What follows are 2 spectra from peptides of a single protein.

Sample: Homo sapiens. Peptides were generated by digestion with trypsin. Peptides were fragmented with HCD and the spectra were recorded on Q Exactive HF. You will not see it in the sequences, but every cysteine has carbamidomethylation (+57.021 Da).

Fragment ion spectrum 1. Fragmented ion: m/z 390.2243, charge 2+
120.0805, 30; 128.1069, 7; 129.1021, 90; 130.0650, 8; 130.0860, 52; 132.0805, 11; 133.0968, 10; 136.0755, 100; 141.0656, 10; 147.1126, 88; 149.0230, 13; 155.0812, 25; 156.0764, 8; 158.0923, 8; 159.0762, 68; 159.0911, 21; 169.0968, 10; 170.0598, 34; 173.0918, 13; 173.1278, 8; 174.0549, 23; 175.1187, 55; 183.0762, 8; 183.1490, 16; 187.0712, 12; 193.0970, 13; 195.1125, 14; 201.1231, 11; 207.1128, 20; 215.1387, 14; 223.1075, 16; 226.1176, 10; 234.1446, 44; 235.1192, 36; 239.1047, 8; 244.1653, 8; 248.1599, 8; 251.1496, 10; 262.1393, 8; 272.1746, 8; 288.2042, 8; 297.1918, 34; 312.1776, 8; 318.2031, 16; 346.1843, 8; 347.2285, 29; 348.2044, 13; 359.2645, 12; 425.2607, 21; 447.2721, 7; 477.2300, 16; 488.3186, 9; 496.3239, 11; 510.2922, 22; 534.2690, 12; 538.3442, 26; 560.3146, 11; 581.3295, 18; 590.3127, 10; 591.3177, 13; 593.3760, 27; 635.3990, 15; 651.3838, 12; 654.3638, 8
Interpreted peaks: 147.1126 [y1]; 359.2645 [y3]; 496.3239 [y4]; 593.3760 [y5]; 297.1918 [y5^2]; 187.0712 [b2]; 534.2690 [b5]; 129.1021 [y1-H2O]; 130.0860 [y1-NH3]; 159.0762 [a2]; 348.2044 [PHL internal]; 447.2721 [PHLV internal]
Candidate: DAPHLVK
Assignment confidence: 0.95

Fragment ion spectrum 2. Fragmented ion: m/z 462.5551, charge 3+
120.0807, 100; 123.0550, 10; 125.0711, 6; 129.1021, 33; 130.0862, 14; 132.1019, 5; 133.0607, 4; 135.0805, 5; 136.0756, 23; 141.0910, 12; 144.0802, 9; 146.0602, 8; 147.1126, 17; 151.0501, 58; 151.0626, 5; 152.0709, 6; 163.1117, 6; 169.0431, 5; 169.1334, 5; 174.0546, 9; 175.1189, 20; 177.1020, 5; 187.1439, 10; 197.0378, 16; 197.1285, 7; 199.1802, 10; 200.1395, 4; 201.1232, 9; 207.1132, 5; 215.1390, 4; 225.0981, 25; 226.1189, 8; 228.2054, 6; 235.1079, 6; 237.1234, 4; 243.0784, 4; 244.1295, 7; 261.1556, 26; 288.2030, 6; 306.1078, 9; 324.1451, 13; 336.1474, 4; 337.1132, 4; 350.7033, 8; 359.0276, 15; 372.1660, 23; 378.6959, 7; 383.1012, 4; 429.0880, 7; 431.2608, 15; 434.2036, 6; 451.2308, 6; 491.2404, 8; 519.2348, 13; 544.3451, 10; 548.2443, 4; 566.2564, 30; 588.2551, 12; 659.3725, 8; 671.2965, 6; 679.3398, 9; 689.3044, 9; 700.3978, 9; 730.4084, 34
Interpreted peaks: 147.1126 [y1]; 261.1556 [y2]; 451.2308 [y3]; 226.1189 [y3^2]; 566.2564 [y4]; 679.3398 [y5]; 225.0981 [b2]; 372.1660 [b3]; 519.2348 [b4]; 129.1021 [y1-H2O]; 130.0862 [y1-NH3]; 244.1295 [y2-NH3]; 434.2036 [y3-NH3]; 548.2443 [y4-H2O]; 588.2551 [b5-H2O]; 689.3044 [b6-H2O]; 491.2404 [a4]; 120.0807 [Imm-F]
Candidate: HSFFSTIDW[+3.9949]NK
Assignment confidence: 0.90

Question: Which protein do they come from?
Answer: Ribosomal protein S6 kinase alpha-3 (RPS6KA3, P51812).

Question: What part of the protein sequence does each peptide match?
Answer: HSFFSTIDWNK (324-334), DAPHLVK (694-700).

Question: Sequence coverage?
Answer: Of 740 residues, they cover 18 (2%).